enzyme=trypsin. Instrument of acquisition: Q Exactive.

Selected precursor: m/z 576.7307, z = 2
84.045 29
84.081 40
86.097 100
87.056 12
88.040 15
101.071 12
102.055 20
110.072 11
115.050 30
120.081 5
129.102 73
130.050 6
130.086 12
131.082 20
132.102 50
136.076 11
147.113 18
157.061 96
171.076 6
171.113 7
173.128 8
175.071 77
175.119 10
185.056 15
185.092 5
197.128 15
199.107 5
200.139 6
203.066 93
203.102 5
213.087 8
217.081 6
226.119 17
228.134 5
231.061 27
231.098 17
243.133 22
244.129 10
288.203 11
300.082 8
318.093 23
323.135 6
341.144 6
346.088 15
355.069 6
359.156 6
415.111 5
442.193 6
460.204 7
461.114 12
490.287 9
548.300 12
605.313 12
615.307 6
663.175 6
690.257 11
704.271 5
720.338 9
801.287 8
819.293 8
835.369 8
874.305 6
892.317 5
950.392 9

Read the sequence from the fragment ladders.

The uncharged mass of the precursor at m/z 576.7307 (2+) is 1151.447 Da.

We read the y series from the C-terminus, starting from water plus a proton (19.018):
y1 132.102: +113.084 = L/I
y ion 490.287: +358.185 = a gap (residues unknown)
y ion 605.313: +115.026 = D
y ion 720.338: +115.025 = D
y ion 835.369: +115.031 = D
y ion 950.392: +115.023 = D
Delta (MH+ - last y): 202.06 = maybe A + M, or D + S; order not shown

b-ion series, N-terminus onward, starting at 1.007 (a proton):
b2 203.066: +202.059 = maybe A + M, or D + S; order not shown
b3 318.093: +115.027 = D
b ion 663.175: +345.082 = a gap (residues unknown)
b ion 892.317: +229.142 = maybe K + T; order not shown
Step from the last b ion to MH+ less water: 242.13 = maybe E + L/I, or K + N; order not shown

Across the two ladders, b 892.317 to the complement of y 132.102: 129.04 = E

That gives {202.059}DDDD{229.142}EL; these steps do not settle the rest. Any L could be I.

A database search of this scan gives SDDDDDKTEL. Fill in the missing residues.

Gap 202.059 -> SD (202.059)
Gap 229.142 -> KT (229.143)
The peptide's calculated mass is 1151.447 Da.

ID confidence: near certain, 99%
Labelled peaks:
m/z 84.05: immonium E-H2O
m/z 84.08: immonium K-NH3
m/z 86.10: immonium L/I
m/z 88.04: immonium D
m/z 102.06: immonium E
m/z 132.10: y1
m/z 175.07: a2
m/z 185.06: b2-H2O
m/z 203.07: b2
m/z 243.13: y2-H2O
m/z 300.08: b3-H2O
m/z 318.09: b3
m/z 346.09: internal-DDD
m/z 359.16: internal-DDK
m/z 415.11: b4-H2O
m/z 460.20: internal-DDKT
m/z 461.11: internal-DDDD
m/z 490.29: y4
m/z 605.31: y5
m/z 663.18: b6
m/z 720.34: y6
m/z 835.37: y7
m/z 874.31: b8-H2O
m/z 892.32: b8
m/z 950.39: y8